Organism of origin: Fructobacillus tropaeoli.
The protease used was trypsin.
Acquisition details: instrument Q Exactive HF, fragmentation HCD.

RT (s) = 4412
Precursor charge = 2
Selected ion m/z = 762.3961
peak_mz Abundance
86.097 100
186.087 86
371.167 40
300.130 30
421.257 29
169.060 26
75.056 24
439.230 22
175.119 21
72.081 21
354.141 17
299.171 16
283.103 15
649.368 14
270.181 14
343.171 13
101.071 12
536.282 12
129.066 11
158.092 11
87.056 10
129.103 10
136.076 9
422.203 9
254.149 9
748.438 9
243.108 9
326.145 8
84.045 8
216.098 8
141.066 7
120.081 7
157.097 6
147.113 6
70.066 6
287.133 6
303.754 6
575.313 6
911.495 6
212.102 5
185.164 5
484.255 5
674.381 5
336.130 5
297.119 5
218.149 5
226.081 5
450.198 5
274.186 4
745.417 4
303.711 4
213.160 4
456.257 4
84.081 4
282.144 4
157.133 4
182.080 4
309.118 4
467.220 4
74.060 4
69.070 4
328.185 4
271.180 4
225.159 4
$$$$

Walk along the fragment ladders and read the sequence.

Precursor m/z = 762.3961, charge = 2+, neutral mass = 1522.778 Da.

y series, C-terminal end first, starting from the mass of water plus a proton (19.018):
y1 175.119: +156.101 = R
y2 274.186: +99.067 = V
y3 421.257: +147.071 = F
y4 536.282: +115.025 = D
y5 649.368: +113.086 = L/I
y6 748.438: +99.070 = V
y7 911.495: +163.057 = Y
From: last y ion; to: whole peptide (MH+); difference: 612.29 = a gap that this step does not resolve

b series | from N-terminus | start H+ (1.007):
b2 186.087: +185.080 = a gap that could be A + N, or G + Q
b3 300.130: +114.043 = N
b4 371.167: +71.037 = A
b5 484.255: +113.088 = L/I

Between the cleavages of b 484.255 and y 911.495, by the precursor mass: 129.04 = E

Partial sequence: {185.080}NALEYVLDFVR. I and L are not distinguished.

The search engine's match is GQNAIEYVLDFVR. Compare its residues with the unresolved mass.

185.080 Da is GQ, whose residues add up to 185.080.
Its calculated mass is 1522.778 Da, and the precursor gives 1522.778.

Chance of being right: 99%
Ions assigned: 72.08 is V immonium | 84.05 is E-H2O immonium | 86.10 is L/I immonium | 87.06 is N immonium | 101.07 is Q immonium | 120.08 is F immonium | 136.08 is Y immonium | 158.09 is a2 | 169.06 is b2-NH3 | 175.12 is y1 | 185.16 is int VL-CO | 186.09 is b2 | 213.16 is int VL | 243.11 is int QN | 274.19 is y2 | 283.10 is b3-NH3 | 299.17 is int NAI | 300.13 is b3 | 328.19 is int VLD | 343.17 is a4 | 354.14 is b4-NH3 | 371.17 is b4 | 421.26 is y3 | 456.26 is y7²⁺ | 467.22 is b5-NH3 | 484.26 is b5 | 536.28 is y4 | 649.37 is y5 | 748.44 is y6 | 911.50 is y7